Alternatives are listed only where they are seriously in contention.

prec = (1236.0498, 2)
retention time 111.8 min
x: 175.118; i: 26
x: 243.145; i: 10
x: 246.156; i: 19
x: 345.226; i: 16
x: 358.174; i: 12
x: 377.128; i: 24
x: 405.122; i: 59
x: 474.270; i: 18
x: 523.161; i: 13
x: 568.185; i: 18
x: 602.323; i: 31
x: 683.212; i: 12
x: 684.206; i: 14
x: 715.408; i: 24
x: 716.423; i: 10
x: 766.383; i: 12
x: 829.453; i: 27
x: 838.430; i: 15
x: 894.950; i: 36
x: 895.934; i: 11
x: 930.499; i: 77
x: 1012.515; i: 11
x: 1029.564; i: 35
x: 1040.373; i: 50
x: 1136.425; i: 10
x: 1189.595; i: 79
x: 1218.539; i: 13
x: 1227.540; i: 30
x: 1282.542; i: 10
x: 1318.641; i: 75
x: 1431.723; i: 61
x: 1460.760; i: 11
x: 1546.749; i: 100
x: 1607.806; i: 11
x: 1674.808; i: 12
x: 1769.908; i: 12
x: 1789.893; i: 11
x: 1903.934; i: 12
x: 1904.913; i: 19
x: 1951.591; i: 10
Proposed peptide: C[Carbamidomethyl]N[Ammonia-loss]FYDNKDLEC[Carbamidomethyl]VTNLQEVAR
Est. probability: 75%
Neutral mass: 2470.085 Da
Labelled peaks: y1 (175.118) | int. NK (243.145) | y2 (246.156) | y3 (345.226) | int. DNK (358.174) | a3 (377.128) | b3 (405.122) | y4 (474.270) | b4 (568.185) | y5 (602.323) | b5 (683.212) | y6 (715.408) | y7 (829.453) | y15++ (894.950) | y8 (930.499) | y9 (1029.564) | b8 (1040.373) | b9-NH3 (1136.425) | y10 (1189.595) | prec-NH3++ (1227.540) | y11 (1318.641) | y12 (1431.723) | y13 (1546.749) | y16 (1903.934)

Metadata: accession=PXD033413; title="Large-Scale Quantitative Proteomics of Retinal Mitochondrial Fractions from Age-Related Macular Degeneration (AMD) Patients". In terms of species, the sample is from Homo sapiens. Sample conditions: material: retinal pigment epithelium, organelle-enriched fraction; clinical group: no AMD (Minnesota Grading System stage 1). For digestion, trypsin was used. Spectra were acquired on Orbitrap Fusion Lumos.